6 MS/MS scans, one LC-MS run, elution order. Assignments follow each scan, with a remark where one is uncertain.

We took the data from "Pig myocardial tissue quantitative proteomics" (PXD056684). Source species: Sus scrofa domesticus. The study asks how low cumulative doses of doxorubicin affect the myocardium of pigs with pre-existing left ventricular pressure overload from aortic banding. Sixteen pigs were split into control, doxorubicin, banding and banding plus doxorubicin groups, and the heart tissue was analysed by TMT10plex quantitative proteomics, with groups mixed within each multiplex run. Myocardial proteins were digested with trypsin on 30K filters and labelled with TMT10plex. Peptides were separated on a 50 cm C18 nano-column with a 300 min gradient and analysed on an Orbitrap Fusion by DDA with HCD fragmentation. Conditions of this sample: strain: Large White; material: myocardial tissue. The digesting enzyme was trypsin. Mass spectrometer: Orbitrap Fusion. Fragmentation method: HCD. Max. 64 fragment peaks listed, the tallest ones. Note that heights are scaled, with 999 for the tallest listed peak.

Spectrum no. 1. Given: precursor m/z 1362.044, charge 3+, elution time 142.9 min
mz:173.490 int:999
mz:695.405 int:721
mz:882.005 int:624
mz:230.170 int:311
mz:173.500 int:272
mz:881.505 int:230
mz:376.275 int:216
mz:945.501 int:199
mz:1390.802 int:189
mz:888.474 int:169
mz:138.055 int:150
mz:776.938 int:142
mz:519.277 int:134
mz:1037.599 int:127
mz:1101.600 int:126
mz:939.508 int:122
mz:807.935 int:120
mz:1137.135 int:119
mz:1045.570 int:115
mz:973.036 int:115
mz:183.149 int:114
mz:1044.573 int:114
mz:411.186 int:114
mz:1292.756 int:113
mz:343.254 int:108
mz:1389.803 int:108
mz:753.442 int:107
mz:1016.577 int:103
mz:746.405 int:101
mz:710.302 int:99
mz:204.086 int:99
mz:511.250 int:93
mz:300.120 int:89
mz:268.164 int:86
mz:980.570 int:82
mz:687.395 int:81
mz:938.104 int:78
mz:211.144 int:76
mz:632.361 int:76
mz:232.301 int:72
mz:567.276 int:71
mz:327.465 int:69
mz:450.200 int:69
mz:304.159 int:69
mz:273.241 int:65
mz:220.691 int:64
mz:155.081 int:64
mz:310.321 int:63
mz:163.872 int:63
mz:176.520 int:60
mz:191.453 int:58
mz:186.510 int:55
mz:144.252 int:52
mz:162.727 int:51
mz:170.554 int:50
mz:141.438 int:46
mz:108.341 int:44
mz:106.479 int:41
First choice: [TMT6plex]-AM[Oxidation]AINAAGVGPPSEPSDPAVAGDPIYPPGPPSRPEVK[TMT6plex] with an M+1 precursor
Confidence: fairly high
Next best: none close
Modified residues: a TMT 6/10/11-plex tag on the N-terminus, oxidation on M2 and a TMT 6/10/11-plex tag on K37
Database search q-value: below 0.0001
Neutral mass: 4083.110 Da (M+1 peak)
Identified fragments:
mz:173.490 int:999 = n/a
mz:695.405 int:721 = y11^2+
mz:882.005 int:624 = y14^2+
mz:230.170 int:311 = cleaved tag
mz:173.500 int:272 = n/a
mz:881.505 int:230 = b8-CH4SO
mz:376.275 int:216 = y1
mz:945.501 int:199 = b8
mz:1390.802 int:189 = y11 isotope
mz:888.474 int:169 = b7
mz:138.055 int:150 = n/a
mz:776.938 int:142 = y12^2+
mz:519.277 int:134 = b3
mz:1037.599 int:127 = b10-CH4SO
mz:1101.600 int:126 = b10
mz:939.508 int:122 = y15^2+
mz:807.935 int:120 = n/a
mz:1137.135 int:119 = y20^2+
mz:1045.570 int:115 = b9 isotope
mz:973.036 int:115 = n/a
mz:183.149 int:114 = n/a
mz:1044.573 int:114 = b9
mz:411.186 int:114 = internal PPSE
mz:1292.756 int:113 = y10
mz:343.254 int:108 = n/a
mz:1389.803 int:108 = y11
mz:753.442 int:107 = b6-CH4SO
mz:1016.577 int:103 = a9
mz:746.405 int:101 = b5
mz:710.302 int:99 = n/a
mz:204.086 int:99 = n/a
mz:511.250 int:93 = internal PAVAGD
mz:300.120 int:89 = internal PSD
mz:268.164 int:86 = internal PAV
mz:980.570 int:82 = b9-CH4SO
mz:687.395 int:81 = n/a
mz:938.104 int:78 = n/a
mz:211.144 int:76 = n/a
mz:632.361 int:76 = b4
mz:232.301 int:72 = n/a
mz:567.276 int:71 = internal PSDPAV
mz:327.465 int:69 = n/a
mz:450.200 int:69 = n/a
mz:304.159 int:69 = n/a
mz:273.241 int:65 = n/a
mz:220.691 int:64 = n/a
mz:155.081 int:64 = n/a
mz:310.321 int:63 = n/a
mz:163.872 int:63 = n/a
mz:176.520 int:60 = n/a
mz:191.453 int:58 = n/a
mz:186.510 int:55 = n/a
mz:144.252 int:52 = n/a
mz:162.727 int:51 = n/a
mz:170.554 int:50 = n/a
mz:141.438 int:46 = n/a
mz:108.341 int:44 = n/a
mz:106.479 int:41 = n/a

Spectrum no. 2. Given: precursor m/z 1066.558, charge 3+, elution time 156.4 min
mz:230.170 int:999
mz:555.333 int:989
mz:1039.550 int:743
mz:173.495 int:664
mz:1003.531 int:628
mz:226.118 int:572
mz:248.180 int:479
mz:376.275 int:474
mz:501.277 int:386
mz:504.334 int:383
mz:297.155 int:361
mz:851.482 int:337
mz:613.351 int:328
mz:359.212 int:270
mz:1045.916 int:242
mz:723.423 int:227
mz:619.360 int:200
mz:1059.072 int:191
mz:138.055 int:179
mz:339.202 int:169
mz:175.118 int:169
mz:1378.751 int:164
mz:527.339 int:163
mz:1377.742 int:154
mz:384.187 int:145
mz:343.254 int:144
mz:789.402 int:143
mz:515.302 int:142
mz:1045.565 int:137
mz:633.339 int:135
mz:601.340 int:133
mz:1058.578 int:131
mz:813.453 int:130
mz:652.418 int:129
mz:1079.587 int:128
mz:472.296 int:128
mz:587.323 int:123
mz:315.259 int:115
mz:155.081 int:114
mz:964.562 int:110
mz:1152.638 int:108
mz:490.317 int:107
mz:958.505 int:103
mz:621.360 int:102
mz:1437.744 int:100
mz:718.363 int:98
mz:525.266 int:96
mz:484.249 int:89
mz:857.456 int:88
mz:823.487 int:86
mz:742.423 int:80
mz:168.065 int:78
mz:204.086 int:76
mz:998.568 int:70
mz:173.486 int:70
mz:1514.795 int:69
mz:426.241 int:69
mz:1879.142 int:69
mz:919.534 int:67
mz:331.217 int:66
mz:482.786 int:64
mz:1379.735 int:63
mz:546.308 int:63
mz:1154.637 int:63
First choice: [TMT6plex]-EPVPAQLN[Deamidated]GATEPGAASPQLPEAQLPQTR
Confidence: fairly high
Next best: none close
Modified residues: a TMT 6/10/11-plex tag on the N-terminus and deamidation on N8
Neutral mass: 3196.652 Da
Identified fragments:
mz:230.170 int:999 = cleaved tag
mz:555.333 int:989 = b3
mz:1039.550 int:743 = y9
mz:173.495 int:664 = n/a
mz:1003.531 int:628 = n/a
mz:226.118 int:572 = internal PGA
mz:248.180 int:479 = n/a
mz:376.275 int:474 = n/a
mz:501.277 int:386 = y4
mz:504.334 int:383 = n/a
mz:297.155 int:361 = internal PAQ
mz:851.482 int:337 = b6
mz:613.351 int:328 = n/a
mz:359.212 int:270 = b1
mz:1045.916 int:242 = n/a
mz:723.423 int:227 = b5
mz:619.360 int:200 = n/a
mz:1059.072 int:191 = n/a
mz:138.055 int:179 = n/a
mz:339.202 int:169 = internal PQL
mz:175.118 int:169 = y1
mz:1378.751 int:164 = y12 isotope
mz:527.339 int:163 = a3
mz:1377.742 int:154 = y12
mz:384.187 int:145 = internal ASPQ
mz:343.254 int:144 = n/a
mz:789.402 int:143 = n/a
mz:515.302 int:142 = n/a
mz:1045.565 int:137 = n/a
mz:633.339 int:135 = n/a
mz:601.340 int:133 = n/a
mz:1058.578 int:131 = n/a
mz:813.453 int:130 = y7
mz:652.418 int:129 = n/a
mz:1079.587 int:128 = b8
mz:472.296 int:128 = n/a
mz:587.323 int:123 = n/a
mz:315.259 int:115 = n/a
mz:155.081 int:114 = n/a
mz:964.562 int:110 = b7
mz:1152.638 int:108 = y10
mz:490.317 int:107 = n/a
mz:958.505 int:103 = n/a
mz:621.360 int:102 = n/a
mz:1437.744 int:100 = b12
mz:718.363 int:98 = n/a
mz:525.266 int:96 = internal PAQLN[Deamidated]
mz:484.249 int:89 = y4-NH3
mz:857.456 int:88 = n/a
mz:823.487 int:86 = a6
mz:742.423 int:80 = y6
mz:168.065 int:78 = n/a
mz:204.086 int:76 = n/a
mz:998.568 int:70 = n/a
mz:173.486 int:70 = n/a
mz:1514.795 int:69 = n/a
mz:426.241 int:69 = n/a
mz:1879.142 int:69 = n/a
mz:919.534 int:67 = n/a
mz:331.217 int:66 = a1
mz:482.786 int:64 = n/a
mz:1379.735 int:63 = n/a
mz:546.308 int:63 = n/a
mz:1154.637 int:63 = n/a

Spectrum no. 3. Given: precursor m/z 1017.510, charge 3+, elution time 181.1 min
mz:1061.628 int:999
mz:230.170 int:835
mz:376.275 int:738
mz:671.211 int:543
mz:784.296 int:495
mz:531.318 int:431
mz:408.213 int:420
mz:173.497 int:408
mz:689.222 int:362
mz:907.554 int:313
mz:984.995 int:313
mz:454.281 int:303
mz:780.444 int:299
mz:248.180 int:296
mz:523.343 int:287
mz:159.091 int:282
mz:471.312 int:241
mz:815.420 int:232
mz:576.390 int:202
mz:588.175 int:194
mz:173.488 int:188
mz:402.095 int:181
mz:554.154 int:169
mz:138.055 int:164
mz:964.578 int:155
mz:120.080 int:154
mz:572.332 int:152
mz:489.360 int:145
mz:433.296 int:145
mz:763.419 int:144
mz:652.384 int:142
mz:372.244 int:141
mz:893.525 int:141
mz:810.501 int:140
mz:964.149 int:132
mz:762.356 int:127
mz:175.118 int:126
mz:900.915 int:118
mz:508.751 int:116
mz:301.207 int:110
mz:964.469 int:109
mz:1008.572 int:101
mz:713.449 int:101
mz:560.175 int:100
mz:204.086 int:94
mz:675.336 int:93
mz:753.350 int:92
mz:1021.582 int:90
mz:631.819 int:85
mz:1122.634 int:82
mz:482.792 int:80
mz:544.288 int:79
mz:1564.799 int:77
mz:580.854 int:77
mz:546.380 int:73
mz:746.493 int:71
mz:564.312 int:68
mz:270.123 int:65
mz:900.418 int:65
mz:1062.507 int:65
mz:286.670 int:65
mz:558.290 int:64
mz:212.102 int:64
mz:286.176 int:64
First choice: [TMT6plex]-RAAAEGSSN[Deamidated]VFSMFDQTQIQEFK[TMT6plex]
Confidence: medium
Next best: [TMT6plex]-RAAAEGSSNVFSMFDQTQIQEFK[TMT6plex] with an M+1 precursor - very low; [TMT6plex]-RAAAEGSSNVFSMFDQ[Deamidated]TQIQEFK[TMT6plex] - very low
Neutral mass: 3049.508 Da
Identified fragments under the best match:
mz:1061.628 int:999 = n/a
mz:230.170 int:835 = cleaved tag
mz:376.275 int:738 = y1
mz:671.211 int:543 = n/a
mz:784.296 int:495 = n/a
mz:531.318 int:431 = n/a
mz:408.213 int:420 = n/a
mz:173.497 int:408 = n/a
mz:689.222 int:362 = n/a
mz:907.554 int:313 = n/a
mz:984.995 int:313 = n/a
mz:454.281 int:303 = n/a
mz:780.444 int:299 = y4
mz:248.180 int:296 = n/a
mz:523.343 int:287 = y2
mz:159.091 int:282 = n/a
mz:471.312 int:241 = n/a
mz:815.420 int:232 = n/a
mz:576.390 int:202 = n/a
mz:588.175 int:194 = n/a
mz:173.488 int:188 = n/a
mz:402.095 int:181 = n/a
mz:554.154 int:169 = n/a
mz:138.055 int:164 = n/a
mz:964.578 int:155 = n/a
mz:120.080 int:154 = F immonium
mz:572.332 int:152 = n/a
mz:489.360 int:145 = n/a
mz:433.296 int:145 = n/a
mz:763.419 int:144 = y4-NH3
mz:652.384 int:142 = y3
mz:372.244 int:141 = n/a
mz:893.525 int:141 = y5
mz:810.501 int:140 = n/a
mz:964.149 int:132 = n/a
mz:762.356 int:127 = n/a
mz:175.118 int:126 = n/a
mz:900.915 int:118 = b15^2+
mz:508.751 int:116 = n/a
mz:301.207 int:110 = n/a
mz:964.469 int:109 = n/a
mz:1008.572 int:101 = n/a
mz:713.449 int:101 = n/a
mz:560.175 int:100 = n/a
mz:204.086 int:94 = n/a
mz:675.336 int:93 = n/a
mz:753.350 int:92 = n/a
mz:1021.582 int:90 = y6
mz:631.819 int:85 = n/a
mz:1122.634 int:82 = y7
mz:482.792 int:80 = n/a
mz:544.288 int:79 = n/a
mz:1564.799 int:77 = n/a
mz:580.854 int:77 = n/a
mz:546.380 int:73 = n/a
mz:746.493 int:71 = n/a
mz:564.312 int:68 = n/a
mz:270.123 int:65 = n/a
mz:900.418 int:65 = n/a
mz:1062.507 int:65 = n/a
mz:286.670 int:65 = n/a
mz:558.290 int:64 = n/a
mz:212.102 int:64 = n/a
mz:286.176 int:64 = n/a

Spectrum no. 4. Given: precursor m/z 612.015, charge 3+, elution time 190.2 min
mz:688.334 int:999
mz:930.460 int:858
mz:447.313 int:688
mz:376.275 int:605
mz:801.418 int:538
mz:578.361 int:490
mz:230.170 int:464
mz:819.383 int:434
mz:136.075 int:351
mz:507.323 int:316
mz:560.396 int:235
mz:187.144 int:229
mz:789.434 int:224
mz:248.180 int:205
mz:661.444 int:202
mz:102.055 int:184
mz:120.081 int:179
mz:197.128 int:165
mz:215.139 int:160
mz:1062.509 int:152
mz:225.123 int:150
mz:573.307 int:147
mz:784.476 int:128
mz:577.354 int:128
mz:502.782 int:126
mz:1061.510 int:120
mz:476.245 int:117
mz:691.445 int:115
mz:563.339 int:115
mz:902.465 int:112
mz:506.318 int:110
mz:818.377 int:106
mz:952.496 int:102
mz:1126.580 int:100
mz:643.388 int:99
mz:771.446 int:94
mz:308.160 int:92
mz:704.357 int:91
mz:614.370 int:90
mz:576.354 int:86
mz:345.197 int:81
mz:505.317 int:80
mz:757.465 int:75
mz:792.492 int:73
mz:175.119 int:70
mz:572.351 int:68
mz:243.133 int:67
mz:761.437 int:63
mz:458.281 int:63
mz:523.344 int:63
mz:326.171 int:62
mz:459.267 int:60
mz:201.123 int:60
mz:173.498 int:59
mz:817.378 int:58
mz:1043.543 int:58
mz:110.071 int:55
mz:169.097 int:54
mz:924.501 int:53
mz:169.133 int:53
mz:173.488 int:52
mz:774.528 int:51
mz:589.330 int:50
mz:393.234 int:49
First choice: [TMT6plex]-DLDMNNIVAEIK[TMT6plex] with an M+1 precursor
Confidence: low
Next best: [TMT6plex]-PSPYEK[TMT6plex]TRNQR - very low
Neutral mass: 1833.023 Da (M+1 peak)
Identified fragments under the best match:
mz:688.334 int:999 = n/a
mz:930.460 int:858 = n/a
mz:447.313 int:688 = n/a
mz:376.275 int:605 = y1
mz:801.418 int:538 = n/a
mz:578.361 int:490 = n/a
mz:230.170 int:464 = cleaved tag
mz:819.383 int:434 = n/a
mz:136.075 int:351 = n/a
mz:507.323 int:316 = n/a
mz:560.396 int:235 = n/a
mz:187.144 int:229 = n/a
mz:789.434 int:224 = n/a
mz:248.180 int:205 = n/a
mz:661.444 int:202 = n/a
mz:102.055 int:184 = E immonium
mz:120.081 int:179 = n/a
mz:197.128 int:165 = n/a
mz:215.139 int:160 = n/a
mz:1062.509 int:152 = n/a
mz:225.123 int:150 = n/a
mz:573.307 int:147 = b3
mz:784.476 int:128 = n/a
mz:577.354 int:128 = n/a
mz:502.782 int:126 = n/a
mz:1061.510 int:120 = n/a
mz:476.245 int:117 = n/a
mz:691.445 int:115 = n/a
mz:563.339 int:115 = n/a
mz:902.465 int:112 = n/a
mz:506.318 int:110 = n/a
mz:818.377 int:106 = n/a
mz:952.496 int:102 = n/a
mz:1126.580 int:100 = b8-H2O
mz:643.388 int:99 = n/a
mz:771.446 int:94 = n/a
mz:308.160 int:92 = n/a
mz:704.357 int:91 = n/a
mz:614.370 int:90 = n/a
mz:576.354 int:86 = n/a
mz:345.197 int:81 = b1
mz:505.317 int:80 = n/a
mz:757.465 int:75 = n/a
mz:792.492 int:73 = n/a
mz:175.119 int:70 = n/a
mz:572.351 int:68 = n/a
mz:243.133 int:67 = n/a
mz:761.437 int:63 = n/a
mz:458.281 int:63 = b2
mz:523.344 int:63 = n/a
mz:326.171 int:62 = n/a
mz:459.267 int:60 = n/a
mz:201.123 int:60 = n/a
mz:173.498 int:59 = n/a
mz:817.378 int:58 = n/a
mz:1043.543 int:58 = n/a
mz:110.071 int:55 = n/a
mz:169.097 int:54 = n/a
mz:924.501 int:53 = n/a
mz:169.133 int:53 = n/a
mz:173.488 int:52 = n/a
mz:774.528 int:51 = n/a
mz:589.330 int:50 = n/a
mz:393.234 int:49 = n/a

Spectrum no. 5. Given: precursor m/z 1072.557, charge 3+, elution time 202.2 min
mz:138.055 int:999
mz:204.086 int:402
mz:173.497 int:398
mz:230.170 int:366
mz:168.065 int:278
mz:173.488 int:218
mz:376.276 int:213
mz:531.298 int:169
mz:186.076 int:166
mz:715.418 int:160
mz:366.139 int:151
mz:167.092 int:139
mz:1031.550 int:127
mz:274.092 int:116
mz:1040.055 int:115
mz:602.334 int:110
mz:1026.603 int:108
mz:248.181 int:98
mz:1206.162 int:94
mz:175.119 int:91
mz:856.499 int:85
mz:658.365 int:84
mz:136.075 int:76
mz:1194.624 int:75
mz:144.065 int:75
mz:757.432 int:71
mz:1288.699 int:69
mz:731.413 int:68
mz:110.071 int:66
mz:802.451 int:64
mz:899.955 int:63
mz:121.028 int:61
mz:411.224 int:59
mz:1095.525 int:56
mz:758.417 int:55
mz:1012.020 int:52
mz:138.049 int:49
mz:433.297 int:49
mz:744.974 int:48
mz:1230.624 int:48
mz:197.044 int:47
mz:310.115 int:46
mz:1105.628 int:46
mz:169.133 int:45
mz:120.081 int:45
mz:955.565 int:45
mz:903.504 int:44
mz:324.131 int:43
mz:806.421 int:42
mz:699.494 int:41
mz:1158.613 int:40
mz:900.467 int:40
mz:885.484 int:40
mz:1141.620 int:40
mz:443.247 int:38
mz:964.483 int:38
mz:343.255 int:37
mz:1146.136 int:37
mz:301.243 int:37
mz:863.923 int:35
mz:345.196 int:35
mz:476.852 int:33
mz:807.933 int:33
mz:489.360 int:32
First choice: [TMT6plex]-VSDAISTQYPVVDH[Carbamidomethyl]EFDAVVVGAGGAGLR
Confidence: medium
Next best: none close
Neutral mass: 3214.649 Da
Identified fragments:
mz:138.055 int:999 = n/a
mz:204.086 int:402 = n/a
mz:173.497 int:398 = n/a
mz:230.170 int:366 = cleaved tag
mz:168.065 int:278 = n/a
mz:173.488 int:218 = n/a
mz:376.276 int:213 = n/a
mz:531.298 int:169 = b3
mz:186.076 int:166 = n/a
mz:715.418 int:160 = b5
mz:366.139 int:151 = n/a
mz:167.092 int:139 = n/a
mz:1031.550 int:127 = b8
mz:274.092 int:116 = n/a
mz:1040.055 int:115 = n/a
mz:602.334 int:110 = b4
mz:1026.603 int:108 = y12
mz:248.181 int:98 = n/a
mz:1206.162 int:94 = n/a
mz:175.119 int:91 = y1
mz:856.499 int:85 = y10
mz:658.365 int:84 = y8
mz:136.075 int:76 = Y immonium
mz:1194.624 int:75 = b9
mz:144.065 int:75 = n/a
mz:757.432 int:71 = y9
mz:1288.699 int:69 = y14
mz:731.413 int:68 = n/a
mz:110.071 int:66 = H immonium
mz:802.451 int:64 = b6
mz:899.955 int:63 = b14^2+
mz:121.028 int:61 = n/a
mz:411.224 int:59 = internal PVVD
mz:1095.525 int:56 = b17^2+
mz:758.417 int:55 = n/a
mz:1012.020 int:52 = n/a
mz:138.049 int:49 = n/a
mz:433.297 int:49 = n/a
mz:744.974 int:48 = n/a
mz:1230.624 int:48 = n/a
mz:197.044 int:47 = n/a
mz:310.115 int:46 = n/a
mz:1105.628 int:46 = n/a
mz:169.133 int:45 = n/a
mz:120.081 int:45 = F immonium
mz:955.565 int:45 = y11
mz:903.504 int:44 = b7
mz:324.131 int:43 = n/a
mz:806.421 int:42 = y16^2+
mz:699.494 int:41 = n/a
mz:1158.613 int:40 = n/a
mz:900.467 int:40 = n/a
mz:885.484 int:40 = b7-H2O
mz:1141.620 int:40 = y13
mz:443.247 int:38 = n/a
mz:964.483 int:38 = b15^2+
mz:343.255 int:37 = n/a
mz:1146.136 int:37 = n/a
mz:301.243 int:37 = a1
mz:863.923 int:35 = y17^2+
mz:345.196 int:35 = n/a
mz:476.852 int:33 = n/a
mz:807.933 int:33 = n/a
mz:489.360 int:32 = n/a

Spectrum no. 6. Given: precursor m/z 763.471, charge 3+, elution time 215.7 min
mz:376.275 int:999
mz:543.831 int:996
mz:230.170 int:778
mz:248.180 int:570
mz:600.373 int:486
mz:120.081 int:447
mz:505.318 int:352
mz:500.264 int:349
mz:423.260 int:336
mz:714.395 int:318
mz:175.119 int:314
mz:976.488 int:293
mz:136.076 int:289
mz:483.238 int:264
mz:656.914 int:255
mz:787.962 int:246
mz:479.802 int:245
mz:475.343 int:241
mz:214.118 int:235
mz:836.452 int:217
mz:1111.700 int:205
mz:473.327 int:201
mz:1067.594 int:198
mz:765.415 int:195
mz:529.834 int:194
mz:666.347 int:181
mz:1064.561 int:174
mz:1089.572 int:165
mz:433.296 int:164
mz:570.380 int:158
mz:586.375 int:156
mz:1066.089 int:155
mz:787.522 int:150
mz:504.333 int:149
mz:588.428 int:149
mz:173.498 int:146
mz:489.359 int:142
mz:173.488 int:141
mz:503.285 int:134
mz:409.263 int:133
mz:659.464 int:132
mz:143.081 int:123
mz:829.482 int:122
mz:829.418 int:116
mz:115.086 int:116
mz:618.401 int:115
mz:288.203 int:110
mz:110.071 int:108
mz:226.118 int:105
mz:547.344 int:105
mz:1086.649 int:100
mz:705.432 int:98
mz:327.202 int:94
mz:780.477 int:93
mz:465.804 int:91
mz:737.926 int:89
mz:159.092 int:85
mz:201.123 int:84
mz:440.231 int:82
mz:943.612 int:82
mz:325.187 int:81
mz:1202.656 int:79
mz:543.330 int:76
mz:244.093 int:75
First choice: [TMT6plex]-EK[TMT6plex]ELLSAEAARLAAK[TMT6plex] with an M+1 precursor
Confidence: medium
Next best: none close
Neutral mass: 2287.391 Da (M+1 peak)
Identified fragments:
mz:376.275 int:999 = y1
mz:543.831 int:996 = n/a
mz:230.170 int:778 = cleaved tag
mz:248.180 int:570 = n/a
mz:600.373 int:486 = n/a
mz:120.081 int:447 = n/a
mz:505.318 int:352 = n/a
mz:500.264 int:349 = n/a
mz:423.260 int:336 = b3^2+
mz:714.395 int:318 = n/a
mz:175.119 int:314 = n/a
mz:976.488 int:293 = n/a
mz:136.076 int:289 = n/a
mz:483.238 int:264 = n/a
mz:656.914 int:255 = n/a
mz:787.962 int:246 = n/a
mz:479.802 int:245 = b4^2+
mz:475.343 int:241 = n/a
mz:214.118 int:235 = n/a
mz:836.452 int:217 = n/a
mz:1111.700 int:205 = n/a
mz:473.327 int:201 = n/a
mz:1067.594 int:198 = n/a
mz:765.415 int:195 = n/a
mz:529.834 int:194 = y8^2+
mz:666.347 int:181 = n/a
mz:1064.561 int:174 = n/a
mz:1089.572 int:165 = n/a
mz:433.296 int:164 = n/a
mz:570.380 int:158 = n/a
mz:586.375 int:156 = n/a
mz:1066.089 int:155 = n/a
mz:787.522 int:150 = n/a
mz:504.333 int:149 = n/a
mz:588.428 int:149 = n/a
mz:173.498 int:146 = n/a
mz:489.359 int:142 = n/a
mz:173.488 int:141 = n/a
mz:503.285 int:134 = n/a
mz:409.263 int:133 = n/a
mz:659.464 int:132 = n/a
mz:143.081 int:123 = n/a
mz:829.482 int:122 = n/a
mz:829.418 int:116 = n/a
mz:115.086 int:116 = n/a
mz:618.401 int:115 = n/a
mz:288.203 int:110 = n/a
mz:110.071 int:108 = n/a
mz:226.118 int:105 = n/a
mz:547.344 int:105 = n/a
mz:1086.649 int:100 = n/a
mz:705.432 int:98 = n/a
mz:327.202 int:94 = n/a
mz:780.477 int:93 = n/a
mz:465.804 int:91 = n/a
mz:737.926 int:89 = n/a
mz:159.092 int:85 = n/a
mz:201.123 int:84 = n/a
mz:440.231 int:82 = n/a
mz:943.612 int:82 = n/a
mz:325.187 int:81 = n/a
mz:1202.656 int:79 = n/a
mz:543.330 int:76 = n/a
mz:244.093 int:75 = n/a